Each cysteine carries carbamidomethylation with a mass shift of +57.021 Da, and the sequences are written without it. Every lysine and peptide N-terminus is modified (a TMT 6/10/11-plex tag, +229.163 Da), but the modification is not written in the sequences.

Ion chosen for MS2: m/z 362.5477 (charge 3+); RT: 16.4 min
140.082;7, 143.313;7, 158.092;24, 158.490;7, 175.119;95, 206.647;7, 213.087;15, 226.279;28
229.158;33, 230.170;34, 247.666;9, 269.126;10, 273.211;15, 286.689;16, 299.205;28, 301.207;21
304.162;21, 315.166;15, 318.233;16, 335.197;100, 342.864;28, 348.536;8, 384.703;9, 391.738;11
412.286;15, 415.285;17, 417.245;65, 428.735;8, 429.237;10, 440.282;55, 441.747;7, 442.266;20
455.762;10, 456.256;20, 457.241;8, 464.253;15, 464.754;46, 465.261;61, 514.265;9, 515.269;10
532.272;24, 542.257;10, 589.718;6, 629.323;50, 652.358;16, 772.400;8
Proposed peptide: ARPDLER
Reliability: high, 99%
Modified residues: only the fixed ones
Elemental formula: C43[13C]4H81N14[15N]O14
Calculated mass: 1084.6192 Da
Share of listed intensity explained: 60%
Source protein: Sterile alpha motif domain-containing protein 1 (SAMD1, Q6SPF0)
Species: Homo sapiens
Labelled peaks:
* 175.119 = y1
* 304.162 = y2
* 417.245 = y3
* 532.272 = y4
* 629.323 = y5
* 315.166 = y5(2+)
* 301.207 = b1
* 229.158 = b2(2+)
* 335.197 = b4(2+)
* 391.738 = b5(2+)
* 456.256 = b6(2+)
* 158.092 = y1-NH3
* 514.265 = y4-H2O
* 384.703 = y6-NH3(2+)
* 440.282 = b2-NH3
* 652.358 = b4-NH3
* 273.211 = a1
* 213.087 = internal PD
* 230.170 = intact tag

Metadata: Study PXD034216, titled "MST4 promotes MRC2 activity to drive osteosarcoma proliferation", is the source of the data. Species of origin: Homo sapiens. Sample details: strain: SaOS-2; material: osteosarcoma cells; tmt mix: MST4 overexpression and empty vector control, three replicates each. Digestion protease: trypsin. Spectra from Orbitrap Fusion, fragmentation method HCD.